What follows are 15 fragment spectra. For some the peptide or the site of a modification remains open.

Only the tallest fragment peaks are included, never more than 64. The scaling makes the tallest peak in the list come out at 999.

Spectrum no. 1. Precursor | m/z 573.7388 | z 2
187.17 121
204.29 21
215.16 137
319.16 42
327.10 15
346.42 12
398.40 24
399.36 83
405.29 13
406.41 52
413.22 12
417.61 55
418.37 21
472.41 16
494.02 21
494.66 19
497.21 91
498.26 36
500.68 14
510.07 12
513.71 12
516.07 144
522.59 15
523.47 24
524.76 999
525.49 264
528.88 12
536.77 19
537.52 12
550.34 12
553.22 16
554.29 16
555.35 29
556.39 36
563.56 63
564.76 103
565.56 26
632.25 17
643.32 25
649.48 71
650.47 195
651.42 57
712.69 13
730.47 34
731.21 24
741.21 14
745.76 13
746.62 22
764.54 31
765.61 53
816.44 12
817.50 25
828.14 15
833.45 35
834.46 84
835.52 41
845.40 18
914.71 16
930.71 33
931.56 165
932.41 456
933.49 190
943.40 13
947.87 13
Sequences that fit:
1) TLS[+79.9663]DPFSN[+0.9840]GK (99%)
Mods: phosphorylation on S3 and deamidation on N8 | Molecular formula: C46H72N11O21P | Monoisotopic mass: 1145.4642 Da | Source protein: Putative methylesterase 14, chloroplastic (MES14, Q9FVW3) | Observed mass: 1145.463 Da
Ion assignments: 187.17 -> a(2) or y(2)-NH3 | 204.29 -> y(2) | 215.16 -> b(2) | 319.16 -> y(3) | 399.36 -> b(4)-H3PO4 | 406.41 -> y(4) | 497.21 -> b(4) | 498.26 -> b(4) isotope | 523.47 -> y(9)++ | 524.76 -> precursor-H3PO4++ | 564.76 -> precursor-H2O++ | 643.32 -> b(6)-H3PO4 | 650.47 -> y(6) | 651.42 -> y(6) isotope | 730.47 -> b(7)-H3PO4 | 834.46 -> y(8)-H3PO4 | 835.52 -> y(8)-H3PO4 isotope | 845.40 -> b(8)-H3PO4 | 932.41 -> y(8) | 933.49 -> y(8) isotope

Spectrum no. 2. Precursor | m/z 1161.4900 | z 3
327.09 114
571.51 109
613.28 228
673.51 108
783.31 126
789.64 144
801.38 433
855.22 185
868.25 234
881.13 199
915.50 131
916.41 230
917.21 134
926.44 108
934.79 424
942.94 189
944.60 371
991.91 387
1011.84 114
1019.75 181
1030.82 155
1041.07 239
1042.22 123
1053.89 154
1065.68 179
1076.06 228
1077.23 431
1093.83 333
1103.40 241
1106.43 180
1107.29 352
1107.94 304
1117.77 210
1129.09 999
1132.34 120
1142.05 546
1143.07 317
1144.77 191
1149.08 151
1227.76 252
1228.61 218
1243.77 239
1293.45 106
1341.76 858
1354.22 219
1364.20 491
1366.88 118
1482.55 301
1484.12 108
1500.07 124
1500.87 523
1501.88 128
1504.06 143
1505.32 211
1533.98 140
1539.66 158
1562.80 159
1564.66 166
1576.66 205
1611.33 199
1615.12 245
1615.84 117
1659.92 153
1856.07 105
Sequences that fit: no confident match
Observed mass: 3481.448 Da

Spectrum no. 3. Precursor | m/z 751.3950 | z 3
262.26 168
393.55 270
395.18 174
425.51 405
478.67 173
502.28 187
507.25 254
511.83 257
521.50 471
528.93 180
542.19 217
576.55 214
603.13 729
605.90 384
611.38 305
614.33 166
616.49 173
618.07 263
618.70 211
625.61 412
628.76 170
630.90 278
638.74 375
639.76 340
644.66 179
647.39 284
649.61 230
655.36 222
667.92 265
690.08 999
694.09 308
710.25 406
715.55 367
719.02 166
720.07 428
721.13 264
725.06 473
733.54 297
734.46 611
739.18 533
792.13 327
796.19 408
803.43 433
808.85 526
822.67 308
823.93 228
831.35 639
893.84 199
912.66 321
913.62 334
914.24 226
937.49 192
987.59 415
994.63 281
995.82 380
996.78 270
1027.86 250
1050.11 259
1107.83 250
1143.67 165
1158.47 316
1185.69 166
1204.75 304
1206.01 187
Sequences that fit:
1) NAQN[+0.9840]YAIGSKPLTAALNVYSR (35%)
2) N[+0.9840]AQNYAIGSKPLTAALNVYSR (35%)
3) NAQ[+0.9840]NYAIGSKPLTAALNVYSR (25%)
The site of the modification is ambiguous.
Source protein: Beta-glucosidase 23 (BGLU23, Q9SR37) | Observed mass: 2251.163 Da
Ion assignments for the first candidate: 262.26 -> y(2) | 425.51 -> y(3) | 603.13 -> y(11)++ | 638.74 -> y(5) | 647.39 -> y(18)+++ | 690.08 -> y(19)+++ | 733.54 -> y(6)-H2O | 739.18 -> y(14)++ | 822.67 -> y(7) | 831.35 -> y(16)++ | 893.84 -> y(8) | 912.66 -> y(17)++ | 994.63 -> y(9) | 1107.83 -> y(10) | 1204.75 -> y(11)

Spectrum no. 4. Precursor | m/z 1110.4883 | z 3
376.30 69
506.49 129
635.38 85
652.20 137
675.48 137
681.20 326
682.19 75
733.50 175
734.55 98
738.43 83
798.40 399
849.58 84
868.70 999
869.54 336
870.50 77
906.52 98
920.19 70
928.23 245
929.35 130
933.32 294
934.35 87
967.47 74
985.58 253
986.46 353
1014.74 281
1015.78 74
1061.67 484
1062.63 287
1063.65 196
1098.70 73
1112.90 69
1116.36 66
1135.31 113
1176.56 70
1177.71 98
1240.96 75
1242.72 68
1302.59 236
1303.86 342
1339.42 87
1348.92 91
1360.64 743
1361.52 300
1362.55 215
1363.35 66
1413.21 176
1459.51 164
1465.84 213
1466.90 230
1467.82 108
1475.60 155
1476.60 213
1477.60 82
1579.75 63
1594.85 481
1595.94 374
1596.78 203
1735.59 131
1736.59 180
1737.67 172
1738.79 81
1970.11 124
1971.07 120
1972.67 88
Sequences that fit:
1) NGQIGIAHN[+0.9840]PLWYEPYDPSDPDDVEGC[+57.0215]NR (50%)
2) N[+0.9840]GQIGIAHNPLWYEPYDPSDPDDVEGC[+57.0215]NR (35%)
3) NGQ[+0.9840]IGIAHNPLWYEPYDPSDPDDVEGC[+57.0215]NR (15%)
The site of the modification is ambiguous.
Source protein: Beta-glucosidase 26, peroxisomal (BGLU26, O64883) | Observed mass: 3328.443 Da
Ion assignments for the first candidate: 506.49 -> y(4) | 635.38 -> y(5) | 652.20 -> b(12)++ | 681.20 -> y(12)++ | 733.50 -> b(13)++ | 738.43 -> y(13)++ | 849.58 -> y(7) | 868.70 -> y(15)++ | 906.52 -> b(9) | 928.23 -> b(16)++ | 933.32 -> y(16)++ | 985.58 -> b(17)++ or b(10)-H2O | 986.46 -> b(10)-NH3 | 1014.74 -> y(17)++ | 1061.67 -> y(9) | 1062.63 -> y(9) isotope | 1135.31 -> b(20)++ | 1176.56 -> y(10) | 1240.96 -> b(22)++ | 1302.59 -> b(12) | 1339.42 -> b(24)-H2O++ | 1360.64 -> y(12) | 1361.52 -> y(12) isotope | 1459.51 -> y(25)++ | 1465.84 -> b(13) | 1466.90 -> b(13) isotope | 1475.60 -> y(13) | 1579.75 -> y(27)++ | 1594.85 -> b(14) | 1595.94 -> b(14) isotope | 1970.11 -> b(17) | 1971.07 -> b(17) isotope

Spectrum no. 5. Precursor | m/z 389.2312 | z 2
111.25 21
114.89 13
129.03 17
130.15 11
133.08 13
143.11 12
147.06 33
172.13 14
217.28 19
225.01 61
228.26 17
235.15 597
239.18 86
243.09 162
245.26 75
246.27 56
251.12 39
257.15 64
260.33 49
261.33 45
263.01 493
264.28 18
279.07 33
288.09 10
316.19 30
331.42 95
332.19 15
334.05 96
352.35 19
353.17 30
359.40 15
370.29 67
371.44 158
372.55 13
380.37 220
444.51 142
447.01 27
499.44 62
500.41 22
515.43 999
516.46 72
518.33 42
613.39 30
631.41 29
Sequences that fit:
1) DFALALK (70%)
2) FN[+0.9840]ALAIK (10%)
3) anything else (20%)
Different peptides fit this precursor.
Observed mass: 776.448 Da
Ion assignments for the first candidate: 147.06 -> y(1) | 235.15 -> a(2) | 243.09 -> y(2)-NH3 | 245.26 -> b(2)-H2O | 260.33 -> y(2) | 263.01 -> b(2) | 316.19 -> b(3)-H2O | 331.42 -> y(3) | 334.05 -> b(3) | 380.37 -> precursor-H2O++ | 444.51 -> y(4) | 515.43 -> y(5) | 516.46 -> y(5) isotope | 518.33 -> b(5) | 613.39 -> b(6)-H2O | 631.41 -> b(6)

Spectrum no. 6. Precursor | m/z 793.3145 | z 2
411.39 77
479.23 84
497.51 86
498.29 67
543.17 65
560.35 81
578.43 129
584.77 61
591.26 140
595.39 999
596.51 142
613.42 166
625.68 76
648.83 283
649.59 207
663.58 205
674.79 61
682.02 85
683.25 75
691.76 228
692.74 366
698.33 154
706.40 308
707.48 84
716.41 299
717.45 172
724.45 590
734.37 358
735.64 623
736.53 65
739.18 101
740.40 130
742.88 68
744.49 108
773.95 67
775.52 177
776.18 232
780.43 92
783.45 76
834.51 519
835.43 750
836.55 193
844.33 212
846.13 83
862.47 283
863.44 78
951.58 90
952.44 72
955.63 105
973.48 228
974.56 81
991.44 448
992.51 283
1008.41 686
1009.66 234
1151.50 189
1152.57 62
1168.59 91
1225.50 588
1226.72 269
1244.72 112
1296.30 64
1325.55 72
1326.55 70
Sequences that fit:
1) DSSAGC[+57.0215]GVQEPSS[+79.9663]PK (85%)
2) DSSAGC[+57.0215]GVQEPS[+79.9663]SPK (10%)
The site of the modification is ambiguous.
Mods: carbamidomethylation on C6 and phosphorylation on S13 | Molecular formula: C59H97N18O29PS | Monoisotopic mass: 1584.6127 Da | Source protein: ABC transporter B family member 20 (ABCB20, Q9M3B9) | Observed mass: 1584.614 Da
Ion assignments for the first candidate: 411.39 -> y(3) | 497.51 -> y(5)-H3PO4 | 560.35 -> b(6)-H2O | 578.43 -> b(6) or y(5)-NH3 | 584.77 -> y(10)++ | 595.39 -> y(5) | 596.51 -> y(5) isotope | 613.42 -> y(11)++ | 648.83 -> y(12)++ | 692.74 -> y(13)++ | 706.40 -> y(6)-H2O or a(8) | 716.41 -> b(8)-H2O | 717.45 -> b(8)-H2O isotope | 724.45 -> y(6) | 734.37 -> b(8) | 744.49 -> precursor-H3PO4++ | 844.33 -> b(9)-H2O | 862.47 -> b(9) | 863.44 -> b(9) isotope | 951.58 -> y(8) | 973.48 -> b(10)-H2O | 974.56 -> b(10)-H2O isotope | 991.44 -> b(10) | 992.51 -> b(10) isotope | 1008.41 -> y(9) | 1151.50 -> y(10)-NH3 | 1152.57 -> y(10)-NH3 isotope | 1168.59 -> y(10) | 1225.50 -> y(11) | 1244.72 -> b(13)-H3PO4 | 1325.55 -> b(13)-NH3 | 1326.55 -> b(13)-NH3 isotope

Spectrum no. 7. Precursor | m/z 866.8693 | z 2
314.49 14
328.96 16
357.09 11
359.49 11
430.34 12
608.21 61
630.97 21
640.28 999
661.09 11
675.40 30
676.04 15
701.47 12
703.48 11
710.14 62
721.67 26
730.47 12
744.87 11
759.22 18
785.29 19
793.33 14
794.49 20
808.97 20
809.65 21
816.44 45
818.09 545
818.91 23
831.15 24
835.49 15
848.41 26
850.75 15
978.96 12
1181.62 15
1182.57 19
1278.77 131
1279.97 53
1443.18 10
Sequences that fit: not identified
Observed mass: 1731.724 Da

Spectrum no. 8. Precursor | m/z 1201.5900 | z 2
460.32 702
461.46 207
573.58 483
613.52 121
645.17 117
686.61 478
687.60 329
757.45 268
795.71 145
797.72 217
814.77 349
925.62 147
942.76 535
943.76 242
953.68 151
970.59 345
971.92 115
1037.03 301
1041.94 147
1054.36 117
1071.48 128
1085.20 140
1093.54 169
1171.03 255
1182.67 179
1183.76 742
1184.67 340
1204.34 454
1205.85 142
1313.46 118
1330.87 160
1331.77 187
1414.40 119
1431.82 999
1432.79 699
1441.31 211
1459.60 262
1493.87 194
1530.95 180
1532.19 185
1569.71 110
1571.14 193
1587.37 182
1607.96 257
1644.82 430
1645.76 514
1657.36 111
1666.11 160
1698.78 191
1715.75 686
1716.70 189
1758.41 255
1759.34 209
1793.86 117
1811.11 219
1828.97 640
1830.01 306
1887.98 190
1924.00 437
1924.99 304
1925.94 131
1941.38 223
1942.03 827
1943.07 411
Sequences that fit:
1) DTLGQEINVTC[+57.0215]EVQQLLGNNR isolated at M+1 (90%)
Mods: carbamidomethylation on C11 | Molecular formula: C98H165N31O37S | Monoisotopic mass: 2400.1703 Da | Source protein: ATP synthase subunit beta, chloroplastic (atpB, P19366) | Observed mass: 2401.165 Da (M+1 peak)
Ion assignments: 460.32 -> y(4) | 461.46 -> y(4) isotope | 573.58 -> y(5) | 686.61 -> y(6) | 757.45 -> b(7) | 814.77 -> y(7) | 925.62 -> y(8)-NH3 | 942.76 -> y(8) | 943.76 -> y(8) isotope | 953.68 -> b(9)-NH3 | 970.59 -> b(9) | 1071.48 -> b(10) | 1093.54 -> y(19)++ | 1330.87 -> y(11) | 1431.82 -> y(12) | 1432.79 -> y(12) isotope | 1459.60 -> b(13) | 1530.95 -> y(13) | 1569.71 -> b(14)-H2O | 1644.82 -> y(14) | 1645.76 -> y(14) isotope | 1698.78 -> b(15)-NH3 | 1715.75 -> b(15) | 1716.70 -> b(15) isotope | 1828.97 -> b(16) | 1830.01 -> b(16) isotope | 1924.00 -> b(17)-H2O | 1924.99 -> b(17)-H2O isotope | 1942.03 -> b(17) | 1943.07 -> b(17) isotope

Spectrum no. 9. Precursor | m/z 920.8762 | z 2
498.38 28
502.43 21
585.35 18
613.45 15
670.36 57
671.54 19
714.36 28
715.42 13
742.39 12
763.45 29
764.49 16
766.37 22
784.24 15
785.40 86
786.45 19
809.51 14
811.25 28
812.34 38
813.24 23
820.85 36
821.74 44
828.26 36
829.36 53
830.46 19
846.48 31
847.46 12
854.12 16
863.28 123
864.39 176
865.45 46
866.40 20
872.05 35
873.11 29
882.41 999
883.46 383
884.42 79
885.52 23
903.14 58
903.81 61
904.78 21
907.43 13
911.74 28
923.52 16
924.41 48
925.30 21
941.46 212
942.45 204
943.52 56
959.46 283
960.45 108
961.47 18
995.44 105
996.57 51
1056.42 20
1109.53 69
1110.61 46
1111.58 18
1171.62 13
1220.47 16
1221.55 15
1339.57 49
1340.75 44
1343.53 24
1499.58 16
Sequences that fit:
1) TVDGETENLPN[+0.9840]GDSS[+79.9663]PK (65%)
2) TVDGETENLPN[+0.9840]GDS[+79.9663]SPK (30%)
The site of the modification is ambiguous.
Source protein: Protein REDUCED CHLOROPLAST COVERAGE 2 (REC2, F4JKH6) | Observed mass: 1839.738 Da
Ion assignments for the first candidate: 585.35 -> b(6)-H2O | 670.36 -> y(6) | 671.54 -> y(6) isotope | 714.36 -> b(7)-H2O | 715.42 -> b(7)-H2O isotope | 763.45 -> y(14)++ | 785.40 -> y(7) | 786.45 -> y(7) isotope | 820.85 -> y(15)++ | 829.36 -> b(8)-NH3 | 830.46 -> b(8)-NH3 isotope | 846.48 -> b(8) | 847.46 -> b(8) isotope | 864.39 -> y(8)-H2O | 882.41 -> y(8) | 883.46 -> y(8) isotope | 941.46 -> b(9)-H2O | 959.46 -> b(9) | 960.45 -> b(9) isotope | 995.44 -> y(9) | 996.57 -> y(9) isotope | 1056.42 -> b(10) | 1109.53 -> y(10) | 1110.61 -> y(10) isotope | 1171.62 -> b(11) | 1339.57 -> y(12) | 1340.75 -> y(12) isotope | 1343.53 -> b(13)

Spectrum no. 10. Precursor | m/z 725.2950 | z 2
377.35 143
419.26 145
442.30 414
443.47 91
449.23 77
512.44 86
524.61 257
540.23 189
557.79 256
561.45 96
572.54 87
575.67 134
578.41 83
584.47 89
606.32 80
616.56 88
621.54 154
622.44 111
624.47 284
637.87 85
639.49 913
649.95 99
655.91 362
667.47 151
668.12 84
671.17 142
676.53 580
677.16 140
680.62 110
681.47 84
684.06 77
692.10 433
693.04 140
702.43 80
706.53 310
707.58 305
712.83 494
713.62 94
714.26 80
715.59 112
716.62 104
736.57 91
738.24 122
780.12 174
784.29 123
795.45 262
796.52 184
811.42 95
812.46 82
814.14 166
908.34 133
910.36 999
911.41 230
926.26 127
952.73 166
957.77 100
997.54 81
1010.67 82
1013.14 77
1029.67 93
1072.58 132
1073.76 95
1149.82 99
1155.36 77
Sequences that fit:
1) SDS[+79.9663]GIN[+0.9840]GVDFTEK (80%)
2) S[+79.9663]DSGIN[+0.9840]GVDFTEK (20%)
The site of the modification is ambiguous.
Source protein: Probable galactinol--sucrose galactosyltransferase 5 (RFS5, Q9FND9) | Observed mass: 1448.575 Da
Ion assignments for the first candidate: 377.35 -> y(3) | 442.30 -> b(5)-H3PO4 | 443.47 -> b(5)-H3PO4 isotope | 512.44 -> y(9)++ or a(5) | 540.23 -> b(5) | 624.47 -> y(11)++ | 639.49 -> y(5) | 676.53 -> precursor-H3PO4++ | 795.45 -> y(7) | 811.42 -> b(8) | 908.34 -> b(9)-H2O | 910.36 -> y(8) | 911.41 -> y(8) isotope | 926.26 -> b(9)

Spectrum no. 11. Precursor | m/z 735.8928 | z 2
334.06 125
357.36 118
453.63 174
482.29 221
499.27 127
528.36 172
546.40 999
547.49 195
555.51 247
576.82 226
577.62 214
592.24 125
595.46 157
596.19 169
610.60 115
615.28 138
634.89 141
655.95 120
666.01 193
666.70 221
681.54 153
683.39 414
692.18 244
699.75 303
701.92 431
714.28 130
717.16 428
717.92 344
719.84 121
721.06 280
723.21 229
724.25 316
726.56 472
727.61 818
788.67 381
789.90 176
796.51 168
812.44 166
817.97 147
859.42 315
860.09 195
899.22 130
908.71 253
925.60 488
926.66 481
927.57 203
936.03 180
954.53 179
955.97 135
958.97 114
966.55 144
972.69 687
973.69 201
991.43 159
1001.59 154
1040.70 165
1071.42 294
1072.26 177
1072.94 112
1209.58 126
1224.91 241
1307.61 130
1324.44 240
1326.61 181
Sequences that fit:
1) NGN[+0.9840]LVLAELN[+0.9840]GQVK (45%)
2) N[+0.9840]GNLVLAELN[+0.9840]GQVK (45%)
The site of the modification is ambiguous.
Source protein: EP1-like glycoprotein 1 (At1g78820, Q9ZVA1) | Observed mass: 1469.771 Da
Ion assignments for the first candidate: 357.36 -> y(3)-NH3 | 482.29 -> b(5)-NH3 | 499.27 -> b(5) | 528.36 -> y(5)-H2O | 546.40 -> y(5) | 547.49 -> y(5) isotope | 595.46 -> b(6)-NH3 | 683.39 -> b(7) | 726.56 -> precursor-H2O++ | 788.67 -> y(7) | 812.44 -> b(8) | 859.42 -> y(8) | 925.60 -> b(9) | 972.69 -> y(9) | 973.69 -> y(9) isotope | 1040.70 -> b(10) | 1307.61 -> b(13)-NH3

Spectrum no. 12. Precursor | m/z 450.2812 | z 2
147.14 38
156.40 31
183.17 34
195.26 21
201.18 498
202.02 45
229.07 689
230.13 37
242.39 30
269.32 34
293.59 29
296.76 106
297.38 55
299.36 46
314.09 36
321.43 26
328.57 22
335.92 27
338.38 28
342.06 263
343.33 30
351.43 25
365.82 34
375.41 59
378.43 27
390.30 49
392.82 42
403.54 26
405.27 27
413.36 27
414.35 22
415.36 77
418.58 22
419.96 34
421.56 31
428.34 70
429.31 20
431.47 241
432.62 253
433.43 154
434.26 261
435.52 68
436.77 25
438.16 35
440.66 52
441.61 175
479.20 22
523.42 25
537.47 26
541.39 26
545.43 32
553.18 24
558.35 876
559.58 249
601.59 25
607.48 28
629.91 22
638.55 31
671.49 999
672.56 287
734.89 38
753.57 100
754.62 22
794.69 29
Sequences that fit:
1) N[+0.9840]ILKPSVK (90%)
Mods: deamidation on N1 | Molecular formula: C41H74N10O12 | Monoisotopic mass: 898.5488 Da | Observed mass: 898.548 Da
Ion assignments: 147.14 -> y(1) | 201.18 -> a(2) | 229.07 -> b(2) | 342.06 -> b(3) | 441.61 -> precursor-H2O++ | 558.35 -> y(5) | 671.49 -> y(6) | 672.56 -> y(6) isotope | 753.57 -> b(7) | 754.62 -> b(7) isotope

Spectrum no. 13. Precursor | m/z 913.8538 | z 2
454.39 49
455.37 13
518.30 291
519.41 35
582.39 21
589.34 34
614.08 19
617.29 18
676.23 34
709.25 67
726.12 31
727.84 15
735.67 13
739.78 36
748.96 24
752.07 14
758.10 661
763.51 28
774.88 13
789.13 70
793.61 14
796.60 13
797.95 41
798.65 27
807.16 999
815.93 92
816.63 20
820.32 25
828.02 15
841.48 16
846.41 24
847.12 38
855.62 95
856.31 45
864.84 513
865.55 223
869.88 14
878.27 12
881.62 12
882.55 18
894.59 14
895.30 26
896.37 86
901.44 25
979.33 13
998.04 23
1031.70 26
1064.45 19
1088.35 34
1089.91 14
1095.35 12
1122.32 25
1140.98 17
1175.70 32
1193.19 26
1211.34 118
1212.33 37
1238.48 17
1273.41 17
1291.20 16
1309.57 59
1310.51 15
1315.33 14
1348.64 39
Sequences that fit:
1) DVPS[+79.9663]PYGS[+79.9663]TSSAPVM[+15.9949]R (55%)
2) DVPS[+79.9663]PYGST[+79.9663]SSAPVM[+15.9949]R (30%)
3) DVPS[+79.9663]PYGSTS[+79.9663]SAPVM[+15.9949]R (10%)
The site of the modification is ambiguous.
Observed mass: 1825.693 Da
Ion assignments for the first candidate: 518.30 -> y(4) | 519.41 -> y(4) isotope | 589.34 -> y(5) | 676.23 -> y(6) | 758.10 -> y(14)-H3PO4++ or y(13)++ | 763.51 -> y(7) | 807.16 -> y(14)++ | 846.41 -> y(8)-H2O | 856.31 -> y(15)++ | 864.84 -> precursor-H3PO4++ | 1088.35 -> y(10) | 1211.34 -> b(12)-H3PO4 | 1212.33 -> b(12)-H3PO4 isotope | 1309.57 -> b(12) | 1310.51 -> b(12) isotope | 1348.64 -> y(12)

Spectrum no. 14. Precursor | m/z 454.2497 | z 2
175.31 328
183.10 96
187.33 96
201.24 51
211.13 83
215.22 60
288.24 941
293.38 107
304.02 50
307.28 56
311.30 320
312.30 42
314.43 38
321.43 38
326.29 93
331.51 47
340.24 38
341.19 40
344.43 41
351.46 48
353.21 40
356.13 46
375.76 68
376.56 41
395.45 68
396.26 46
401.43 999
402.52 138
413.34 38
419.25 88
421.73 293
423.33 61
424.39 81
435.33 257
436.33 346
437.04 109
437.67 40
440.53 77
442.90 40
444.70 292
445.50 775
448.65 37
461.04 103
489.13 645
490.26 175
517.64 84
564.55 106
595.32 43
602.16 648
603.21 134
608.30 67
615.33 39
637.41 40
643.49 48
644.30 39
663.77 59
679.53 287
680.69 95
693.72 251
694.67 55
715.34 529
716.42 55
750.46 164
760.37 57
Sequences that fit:
1) EVDYLLR (80%)
2) anything else (20%)
Observed mass: 906.485 Da
Ion assignments: 175.31 -> y(1) | 201.24 -> a(2) | 211.13 -> b(2)-H2O | 288.24 -> y(2) | 326.29 -> b(3)-H2O | 344.43 -> b(3) | 401.43 -> y(3) | 402.52 -> y(3) isotope | 445.50 -> precursor-H2O++ | 564.55 -> y(4) | 679.53 -> y(5) | 680.69 -> y(5) isotope

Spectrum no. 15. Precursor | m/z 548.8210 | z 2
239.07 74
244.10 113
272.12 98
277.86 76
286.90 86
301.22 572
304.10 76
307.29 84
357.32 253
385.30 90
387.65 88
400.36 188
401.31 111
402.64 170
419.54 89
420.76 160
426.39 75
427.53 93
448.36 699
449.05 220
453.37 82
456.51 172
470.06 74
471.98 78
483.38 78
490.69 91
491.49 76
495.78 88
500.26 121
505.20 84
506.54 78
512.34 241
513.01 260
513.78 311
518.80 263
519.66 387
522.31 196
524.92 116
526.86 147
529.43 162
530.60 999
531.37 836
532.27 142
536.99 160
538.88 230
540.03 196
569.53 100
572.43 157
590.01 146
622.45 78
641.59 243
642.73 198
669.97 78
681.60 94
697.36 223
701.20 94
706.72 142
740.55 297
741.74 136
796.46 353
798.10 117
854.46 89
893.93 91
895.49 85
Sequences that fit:
1) N[+0.9840]GALVLQVPGK (99%)
Mods: deamidation on N1 | Molecular formula: C49H85N13O15 | Monoisotopic mass: 1095.6288 Da | Source protein: Protease Do-like 8, chloroplastic (DEGP8, Q9LU10) | Observed mass: 1095.627 Da
Ion assignments: 244.10 -> b(3) | 301.22 -> y(3) | 357.32 -> b(4) | 400.36 -> y(4) | 427.53 -> y(8)++ | 456.51 -> b(5) | 569.53 -> b(6) | 641.59 -> y(6) | 697.36 -> b(7) | 740.55 -> y(7) | 741.74 -> y(7) isotope | 796.46 -> b(8)

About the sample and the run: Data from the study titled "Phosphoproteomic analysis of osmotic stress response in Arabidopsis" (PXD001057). Organism: Arabidopsis thaliana. The experiment used LTQ Orbitrap as its mass spectrometer. MS2 resolution: low (0.5 m/z tolerance).